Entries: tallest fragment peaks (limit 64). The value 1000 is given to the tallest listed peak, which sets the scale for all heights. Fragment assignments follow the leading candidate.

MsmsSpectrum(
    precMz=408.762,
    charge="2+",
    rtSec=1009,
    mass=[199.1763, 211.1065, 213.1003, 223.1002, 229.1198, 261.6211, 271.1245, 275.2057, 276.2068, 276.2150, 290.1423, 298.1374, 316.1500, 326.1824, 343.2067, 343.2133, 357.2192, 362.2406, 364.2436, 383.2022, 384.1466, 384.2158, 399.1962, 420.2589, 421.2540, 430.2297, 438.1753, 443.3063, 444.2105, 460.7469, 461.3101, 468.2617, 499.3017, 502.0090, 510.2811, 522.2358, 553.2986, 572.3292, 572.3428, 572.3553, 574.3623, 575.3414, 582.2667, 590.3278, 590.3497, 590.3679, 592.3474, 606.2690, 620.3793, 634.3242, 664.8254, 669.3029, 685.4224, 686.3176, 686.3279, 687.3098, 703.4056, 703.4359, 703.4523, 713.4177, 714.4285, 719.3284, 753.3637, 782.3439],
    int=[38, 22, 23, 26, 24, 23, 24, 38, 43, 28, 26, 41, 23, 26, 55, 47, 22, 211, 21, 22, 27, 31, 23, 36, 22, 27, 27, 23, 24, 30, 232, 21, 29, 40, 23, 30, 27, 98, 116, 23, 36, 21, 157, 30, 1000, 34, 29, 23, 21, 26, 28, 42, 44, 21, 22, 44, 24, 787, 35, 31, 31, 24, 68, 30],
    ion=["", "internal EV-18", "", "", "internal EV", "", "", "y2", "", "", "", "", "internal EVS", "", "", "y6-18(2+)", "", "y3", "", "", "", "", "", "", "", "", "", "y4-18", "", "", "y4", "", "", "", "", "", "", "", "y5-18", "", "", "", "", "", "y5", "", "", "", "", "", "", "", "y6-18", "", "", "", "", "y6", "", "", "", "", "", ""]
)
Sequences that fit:
- ILEVSKK (99%)
Mods: none; Chemical formula: C37H69N9O11; Cleavages seen: 5 of 6; Order not fixed by the main ion series: none

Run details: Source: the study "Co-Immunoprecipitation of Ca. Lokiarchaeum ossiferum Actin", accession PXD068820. Organism of origin: Candidatus Lokiarchaeum ossiferum. Experimental condition: material: formaldehyde-crosslinked cell lysate; treatment: IgG beads (control); extract: immunoprecipitation, on-bead digest. For digestion, trypsin was used. Source instrument: timsTOF HT.